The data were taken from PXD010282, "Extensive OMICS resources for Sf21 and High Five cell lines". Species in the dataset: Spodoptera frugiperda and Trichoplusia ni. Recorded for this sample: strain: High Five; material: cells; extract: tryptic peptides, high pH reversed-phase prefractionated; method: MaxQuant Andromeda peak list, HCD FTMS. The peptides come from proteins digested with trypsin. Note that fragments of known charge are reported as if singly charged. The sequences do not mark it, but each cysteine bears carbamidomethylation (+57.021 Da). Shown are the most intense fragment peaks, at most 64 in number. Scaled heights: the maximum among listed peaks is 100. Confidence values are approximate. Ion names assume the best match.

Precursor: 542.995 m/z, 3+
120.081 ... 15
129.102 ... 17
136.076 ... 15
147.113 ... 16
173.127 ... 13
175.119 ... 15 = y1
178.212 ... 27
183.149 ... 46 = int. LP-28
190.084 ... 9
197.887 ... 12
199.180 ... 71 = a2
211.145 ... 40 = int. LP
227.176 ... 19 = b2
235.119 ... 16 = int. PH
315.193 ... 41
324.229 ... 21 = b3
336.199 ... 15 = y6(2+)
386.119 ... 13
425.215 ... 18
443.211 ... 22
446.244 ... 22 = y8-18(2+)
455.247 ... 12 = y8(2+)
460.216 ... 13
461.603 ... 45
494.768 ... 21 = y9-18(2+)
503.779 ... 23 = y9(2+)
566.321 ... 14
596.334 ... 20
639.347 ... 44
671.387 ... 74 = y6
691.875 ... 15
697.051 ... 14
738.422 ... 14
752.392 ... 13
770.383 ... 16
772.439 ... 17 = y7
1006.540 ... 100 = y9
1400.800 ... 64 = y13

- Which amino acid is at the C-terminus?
  The residue is arginine (R).

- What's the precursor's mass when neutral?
  It is 1625.963 Da, since (m/z − 1.00728) × 3 gives that value.

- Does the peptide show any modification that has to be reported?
  Nope.

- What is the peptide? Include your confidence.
  LLPLLAPHTPASQLR (prob. 99%)